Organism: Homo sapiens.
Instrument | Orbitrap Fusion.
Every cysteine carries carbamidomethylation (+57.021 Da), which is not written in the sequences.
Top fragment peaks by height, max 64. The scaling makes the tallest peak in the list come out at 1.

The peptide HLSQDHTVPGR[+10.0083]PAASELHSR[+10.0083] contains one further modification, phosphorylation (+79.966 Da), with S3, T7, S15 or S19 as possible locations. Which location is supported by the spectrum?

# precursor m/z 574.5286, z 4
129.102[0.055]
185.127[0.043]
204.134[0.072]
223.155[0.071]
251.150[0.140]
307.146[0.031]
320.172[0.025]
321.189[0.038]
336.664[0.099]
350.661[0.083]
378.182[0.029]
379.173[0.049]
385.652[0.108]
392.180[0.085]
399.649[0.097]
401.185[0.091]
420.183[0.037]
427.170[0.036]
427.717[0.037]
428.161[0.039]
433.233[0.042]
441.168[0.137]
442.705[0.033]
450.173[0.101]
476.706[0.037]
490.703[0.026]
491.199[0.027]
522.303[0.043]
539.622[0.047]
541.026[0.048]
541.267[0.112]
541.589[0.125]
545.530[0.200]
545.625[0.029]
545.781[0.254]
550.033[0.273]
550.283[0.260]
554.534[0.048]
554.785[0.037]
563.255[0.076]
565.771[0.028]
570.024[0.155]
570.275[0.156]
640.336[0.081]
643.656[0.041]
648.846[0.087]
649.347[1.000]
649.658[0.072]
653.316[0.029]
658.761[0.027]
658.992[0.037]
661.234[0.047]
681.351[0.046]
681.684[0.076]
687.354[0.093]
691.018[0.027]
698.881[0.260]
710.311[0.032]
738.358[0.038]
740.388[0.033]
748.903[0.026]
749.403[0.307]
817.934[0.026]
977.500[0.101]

Localized to S3: HLS[+79.9663]QDHTVPGR[+10.0083]PAASELHSR[+10.0083]. The evidence from b6²⁺ at 399.649, b5 at 661.234 and y14²⁺ at 749.403 fits S3 and not T7. Looking at y12²⁺ at 649.347, y13²⁺ at 698.881 and y14²⁺ at 749.403, the match is with S3, not with S15. The ions y12²⁺ at 649.347, y13²⁺ at 698.881 and y14²⁺ at 749.403 fit S3 and not S19.

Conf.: 0.99
Ion assignments:
649.35	y12²⁺
749.40	y14²⁺
550.03	prec-H3PO4⁴⁺
550.28	prec-H3PO4⁴⁺ iso1
698.88	y13²⁺
570.28	prec-NH3⁴⁺
570.02	prec-H2O⁴⁺
251.15	b2
441.17	b7-H2O²⁺
977.50	y9
450.17	b7²⁺
399.65	b6²⁺
401.19	b7-H3PO4²⁺
350.66	b6-H3PO4²⁺
640.34	y12-H2O²⁺
563.26	b5-H3PO4
223.16	a2
661.23	b5
185.13	y1
522.30	y4
433.23	y12³⁺
321.19	int. PGR[+10.0083]
545.63	y15³⁺
491.20	b8-NH3²⁺
490.70	b8-H2O²⁺
817.93	y15²⁺
320.17	b3-H3PO4